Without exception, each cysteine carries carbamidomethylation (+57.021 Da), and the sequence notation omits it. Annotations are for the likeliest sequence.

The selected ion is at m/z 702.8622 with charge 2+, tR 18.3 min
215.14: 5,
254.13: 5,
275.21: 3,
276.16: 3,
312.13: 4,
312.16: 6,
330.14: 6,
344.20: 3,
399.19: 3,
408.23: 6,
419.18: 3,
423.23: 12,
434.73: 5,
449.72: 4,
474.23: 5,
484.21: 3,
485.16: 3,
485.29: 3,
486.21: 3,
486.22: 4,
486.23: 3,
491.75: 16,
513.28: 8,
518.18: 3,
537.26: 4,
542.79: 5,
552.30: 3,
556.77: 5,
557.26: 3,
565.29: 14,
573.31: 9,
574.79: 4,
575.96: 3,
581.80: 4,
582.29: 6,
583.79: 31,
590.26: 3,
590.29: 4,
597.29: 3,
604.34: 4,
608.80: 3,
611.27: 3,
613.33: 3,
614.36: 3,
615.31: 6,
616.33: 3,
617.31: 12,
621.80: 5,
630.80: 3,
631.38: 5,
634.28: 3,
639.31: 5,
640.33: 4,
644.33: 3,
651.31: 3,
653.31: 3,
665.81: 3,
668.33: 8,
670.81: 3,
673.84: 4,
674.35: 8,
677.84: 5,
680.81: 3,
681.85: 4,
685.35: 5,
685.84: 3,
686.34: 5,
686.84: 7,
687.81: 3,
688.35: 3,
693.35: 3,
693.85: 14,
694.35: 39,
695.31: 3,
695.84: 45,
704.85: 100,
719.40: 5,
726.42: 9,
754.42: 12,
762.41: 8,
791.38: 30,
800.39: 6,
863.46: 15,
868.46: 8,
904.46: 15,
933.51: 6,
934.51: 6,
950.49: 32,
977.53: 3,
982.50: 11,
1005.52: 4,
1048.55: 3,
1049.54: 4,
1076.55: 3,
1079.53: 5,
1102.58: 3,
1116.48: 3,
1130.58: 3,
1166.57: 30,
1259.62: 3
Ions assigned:
y2 +EK 276.16
y3 +F 423.23
y4 +N 537.26
y5 +N 651.31
b4 513.28
b6 +QI 754.42
b7 +N 868.46
b7^2+ 434.73
b8 +N 982.50
b8^2+ 491.75
b9^2+ +F 565.29
y5-NH3 634.28
b2-NH3 254.13
a6 726.42
parent-H2O^2+ 693.85
parent-NH3^2+ 694.35
Possible peptides:
1. NRIEQINNFEK, probability 98%
PTMs: none
Formula: C60H97N19O20
Calculated monoisotopic mass: 1403.7157 Da
Precursor error: -4.2 ppm
Explained intensity: 21%
Cleavages seen: 5 of 10
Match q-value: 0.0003
Neutral mass: 1403.710 Da

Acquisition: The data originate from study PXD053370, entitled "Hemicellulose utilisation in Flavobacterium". The sample derives from Flavobacterium sp. F52. Recorded for this sample: strain: DSM2064 (UW101); material: whole cells; medium: minimal A medium with xyloglucan. Digestion: trypsin. Spectra were acquired on Orbitrap Fusion.